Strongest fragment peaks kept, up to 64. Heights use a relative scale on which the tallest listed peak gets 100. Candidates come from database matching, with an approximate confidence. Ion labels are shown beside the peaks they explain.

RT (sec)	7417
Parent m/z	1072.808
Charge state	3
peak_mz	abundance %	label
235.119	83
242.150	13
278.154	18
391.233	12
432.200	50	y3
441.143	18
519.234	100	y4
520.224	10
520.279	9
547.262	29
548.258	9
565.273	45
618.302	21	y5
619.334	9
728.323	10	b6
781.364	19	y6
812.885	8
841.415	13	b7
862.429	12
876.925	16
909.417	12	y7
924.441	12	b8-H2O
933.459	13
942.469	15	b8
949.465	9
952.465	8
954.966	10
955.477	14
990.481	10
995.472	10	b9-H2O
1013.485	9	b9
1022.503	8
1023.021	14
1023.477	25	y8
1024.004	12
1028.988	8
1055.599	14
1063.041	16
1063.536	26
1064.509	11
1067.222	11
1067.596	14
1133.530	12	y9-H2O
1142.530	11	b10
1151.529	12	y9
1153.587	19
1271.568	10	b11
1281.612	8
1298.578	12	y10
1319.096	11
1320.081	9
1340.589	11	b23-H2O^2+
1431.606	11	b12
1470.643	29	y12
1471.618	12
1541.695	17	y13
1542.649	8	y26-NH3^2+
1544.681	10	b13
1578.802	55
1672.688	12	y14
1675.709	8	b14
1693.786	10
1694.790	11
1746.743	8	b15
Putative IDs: {"DINTHFLTAEEC[+57.0215]IMAGDFQNQYVSPC[+57.0215]R": "99%"}
Mods: carbamidomethylation on C12 and carbamidomethylation on C26
Formula: C137H206N38O46S3
Calculated monoisotopic mass: 3215.4111 Da
Intensity explained: 43%
Bonds covered: 18 of 26

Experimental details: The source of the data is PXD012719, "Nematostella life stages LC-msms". Sample from Nematostella vectensis. Digestion enzyme: trypsin. Instrument and fragmentation method: Q Exactive, HCD.